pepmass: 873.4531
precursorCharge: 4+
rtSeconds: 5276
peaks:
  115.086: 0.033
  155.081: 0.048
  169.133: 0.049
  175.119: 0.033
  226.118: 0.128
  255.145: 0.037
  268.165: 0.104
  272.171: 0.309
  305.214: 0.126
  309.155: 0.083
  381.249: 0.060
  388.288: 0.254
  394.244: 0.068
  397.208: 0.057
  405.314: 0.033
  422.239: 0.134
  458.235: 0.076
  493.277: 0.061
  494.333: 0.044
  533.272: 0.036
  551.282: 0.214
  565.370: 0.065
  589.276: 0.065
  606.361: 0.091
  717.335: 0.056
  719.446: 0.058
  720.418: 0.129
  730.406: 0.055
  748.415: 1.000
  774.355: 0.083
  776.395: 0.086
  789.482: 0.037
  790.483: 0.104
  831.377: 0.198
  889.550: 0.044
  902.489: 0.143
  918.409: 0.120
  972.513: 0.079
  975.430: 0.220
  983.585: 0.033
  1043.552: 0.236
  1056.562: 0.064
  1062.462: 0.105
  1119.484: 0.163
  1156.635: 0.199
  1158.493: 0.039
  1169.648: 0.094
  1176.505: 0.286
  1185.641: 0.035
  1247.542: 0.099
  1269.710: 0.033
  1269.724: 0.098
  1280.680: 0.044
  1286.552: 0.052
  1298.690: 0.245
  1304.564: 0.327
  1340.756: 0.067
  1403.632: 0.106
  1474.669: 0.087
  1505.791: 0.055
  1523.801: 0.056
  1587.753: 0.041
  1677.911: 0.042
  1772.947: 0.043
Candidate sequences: {"(ac)-ASDK(tmtpro)PGPGLEPQPVALLAVGAGGSGSGGGAMGEPR": 0.99}
Modified residues: acetylation on the N-terminus and a TMTpro tag on K4; Precursor error: -0.4 ppm; Intensity explained: 78%; Cleavages seen: 23 of 34; Species: Rattus norvegicus; Measured neutral mass: 3489.783 Da; Order not fixed by the main ion series: A1-K4, P5-G6, P7-G8, P11-Q12, P13-L16, G29-A30, G32-E33
Ion assignments: int PG (155.08) | y1 (175.12) | int PQ (226.12) | y2-NH3 (255.15) | int PGL (268.17) | y2 (272.17) | intact tag (305.21) | int PGPG (309.16) | int PVAL (381.25) | int PGLE (397.21) | int PQPV (422.24) | y4 (458.24) | int PQPVA (493.28) | int PVALL (494.33) | int PGPGLE (551.28) | int PVALLA (565.37) | y5 (589.28) | int PQPVAL (606.36) | y7 (717.34) | a4 (720.42) | b4-H2O (730.41) | b4 (748.42) | y8 (774.36) | y9 (831.38) | b6 (902.49) | y10 (918.41) | y11 (975.43) | b8 (1056.56) | y12 (1062.46) | y13 (1119.48) | y14-H2O (1158.49) | b9 (1169.65) | y14 (1176.51) | y15 (1247.54) | b10-H2O (1280.68) | y16-H2O (1286.55) | b10 (1298.69) | y16 (1304.56) | y17 (1403.63) | y18 (1474.67) | b12-H2O (1505.79) | b12 (1523.80) | y19 (1587.75) | b15-H2O (1772.95)

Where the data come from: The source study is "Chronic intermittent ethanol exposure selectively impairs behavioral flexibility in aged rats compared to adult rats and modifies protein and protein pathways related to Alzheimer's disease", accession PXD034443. Source species: Rattus norvegicus. The sample: material: hippocampus; time: aged (70 weeks old at start); tmt mix: ethanol gavage and water gavage rats; fraction: 23. The enzyme used for digestion was trypsin. Instrument for these spectra: Q Exactive HF.